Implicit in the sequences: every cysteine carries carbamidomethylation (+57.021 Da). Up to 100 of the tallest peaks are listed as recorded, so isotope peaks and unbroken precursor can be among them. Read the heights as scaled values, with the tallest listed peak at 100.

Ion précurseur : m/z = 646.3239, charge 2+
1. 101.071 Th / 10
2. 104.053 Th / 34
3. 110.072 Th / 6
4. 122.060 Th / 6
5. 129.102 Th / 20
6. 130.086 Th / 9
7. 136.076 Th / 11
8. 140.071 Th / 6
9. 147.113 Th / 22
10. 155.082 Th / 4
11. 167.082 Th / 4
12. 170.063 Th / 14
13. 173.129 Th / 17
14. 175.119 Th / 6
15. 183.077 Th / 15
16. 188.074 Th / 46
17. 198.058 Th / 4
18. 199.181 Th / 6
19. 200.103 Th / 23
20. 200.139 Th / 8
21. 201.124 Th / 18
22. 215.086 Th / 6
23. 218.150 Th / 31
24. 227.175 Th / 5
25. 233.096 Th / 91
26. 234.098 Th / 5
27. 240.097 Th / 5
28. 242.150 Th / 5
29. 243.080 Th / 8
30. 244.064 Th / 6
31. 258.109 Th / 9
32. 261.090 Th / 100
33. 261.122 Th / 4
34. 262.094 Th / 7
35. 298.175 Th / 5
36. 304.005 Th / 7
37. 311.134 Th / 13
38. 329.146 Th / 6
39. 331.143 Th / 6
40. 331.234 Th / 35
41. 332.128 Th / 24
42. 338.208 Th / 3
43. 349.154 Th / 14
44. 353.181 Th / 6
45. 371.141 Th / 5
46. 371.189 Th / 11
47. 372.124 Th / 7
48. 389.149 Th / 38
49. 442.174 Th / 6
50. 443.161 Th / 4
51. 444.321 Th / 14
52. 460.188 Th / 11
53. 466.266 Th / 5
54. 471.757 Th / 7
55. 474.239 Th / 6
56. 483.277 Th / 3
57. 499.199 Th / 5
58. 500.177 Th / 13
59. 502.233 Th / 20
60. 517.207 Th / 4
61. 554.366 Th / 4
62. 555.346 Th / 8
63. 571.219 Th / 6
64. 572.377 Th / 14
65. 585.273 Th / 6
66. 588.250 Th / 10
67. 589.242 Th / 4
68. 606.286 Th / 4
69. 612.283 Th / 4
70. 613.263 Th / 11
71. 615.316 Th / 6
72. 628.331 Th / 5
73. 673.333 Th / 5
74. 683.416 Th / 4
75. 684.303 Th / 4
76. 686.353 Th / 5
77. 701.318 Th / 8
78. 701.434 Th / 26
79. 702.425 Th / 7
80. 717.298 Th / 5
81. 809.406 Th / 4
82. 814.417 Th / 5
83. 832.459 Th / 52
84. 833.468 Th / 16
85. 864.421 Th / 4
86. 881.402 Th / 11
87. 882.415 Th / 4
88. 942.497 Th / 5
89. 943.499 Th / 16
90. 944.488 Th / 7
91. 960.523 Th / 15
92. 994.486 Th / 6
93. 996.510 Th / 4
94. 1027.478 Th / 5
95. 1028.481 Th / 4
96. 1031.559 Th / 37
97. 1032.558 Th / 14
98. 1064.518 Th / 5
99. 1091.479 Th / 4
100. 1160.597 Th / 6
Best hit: MEAQMEQIIAK (high, 99%)
Formula: C54H94N14O18S2
Bonds covered: 9 of 10
Source protein: Phenylalanine--tRNA ligase alpha subunit (pheS, A0AAI8MMT2)
Peaks accounted for: imm(Q) (101.071) | imm(M) (104.053) | y1-H2O (129.102) | y1-NH3 (130.086) | y1 (147.113) | internal-II-CO (199.181) | internal-AQ (200.103) | y2-H2O (200.139) | y2-NH3 (201.124) | y2 (218.150) | internal-II (227.175) | a2 (233.096) | a2 iso1 (234.098) | internal-EQ-H2O (240.097) | internal-QI (242.150) | b2-H2O (243.080) | internal-EQ (258.109) | b2 (261.090) | b2 iso1 (262.094) | internal-EAQ-H2O (311.134) | internal-EAQ (329.146) | internal-AQM (331.143) | y3 (331.234) | b3 (332.128) | internal-QME-H2O (371.141) | internal-QME (389.149) | b4-H2O (442.174) | b4-NH3 (443.161) | y4 (444.321) | b4 (460.188) | y8-H2O++ (471.757) | internal-MEQI (502.233) | internal-QMEQ (517.207) | y5-NH3 (555.346) | y5 (572.377) | y6-H2O (683.416) | y7 (832.459) | y7 iso1 (833.468) | y8-NH3 (943.499) | y8 (960.523) | y9 (1031.559) | y9 iso1 (1032.558) | y10 (1160.597)

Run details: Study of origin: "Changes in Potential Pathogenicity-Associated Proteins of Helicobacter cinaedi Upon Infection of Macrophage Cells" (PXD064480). Source species: Helicobacter cinaedi CCUG 18818 = ATCC BAA-847. Sample details: strain: ATCC BAA-847. The protease here was trypsin. The mass spectrometer used for acquisition was Q Exactive HF.